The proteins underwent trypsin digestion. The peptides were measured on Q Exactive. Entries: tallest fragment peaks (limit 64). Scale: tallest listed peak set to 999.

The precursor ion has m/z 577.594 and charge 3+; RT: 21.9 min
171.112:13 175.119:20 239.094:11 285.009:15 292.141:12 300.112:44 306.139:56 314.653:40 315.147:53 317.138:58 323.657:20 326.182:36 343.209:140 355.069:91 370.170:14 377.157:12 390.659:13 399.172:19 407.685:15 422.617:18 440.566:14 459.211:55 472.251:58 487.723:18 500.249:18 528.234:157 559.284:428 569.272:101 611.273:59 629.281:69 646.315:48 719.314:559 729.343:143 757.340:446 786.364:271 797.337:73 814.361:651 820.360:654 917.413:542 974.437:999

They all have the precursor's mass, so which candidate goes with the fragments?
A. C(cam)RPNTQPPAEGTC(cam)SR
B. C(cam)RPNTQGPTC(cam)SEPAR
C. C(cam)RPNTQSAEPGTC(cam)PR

B, which is C(cam)RPNTQGPTC(cam)SEPAR.

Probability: 99%
Explained peaks: {"175.119": "y1", "343.209": "y3", "472.251": "y4", "559.284": "y5", "719.314": "y6", "820.360": "y7", "917.413": "y8", "459.211": "y8^2", "974.437": "y9", "487.723": "y9^2", "317.138": "b2", "528.234": "b4", "629.281": "b5", "315.147": "b5^2", "757.340": "b6", "814.361": "b7", "407.685": "b7^2", "326.182": "y3-NH3", "300.112": "b2-NH3", "611.273": "b5-H2O", "306.139": "b5-H2O^2", "370.170": "b6-H2O^2", "797.337": "b7-NH3", "399.172": "b7-NH3^2", "729.343": "a6", "786.364": "a7"}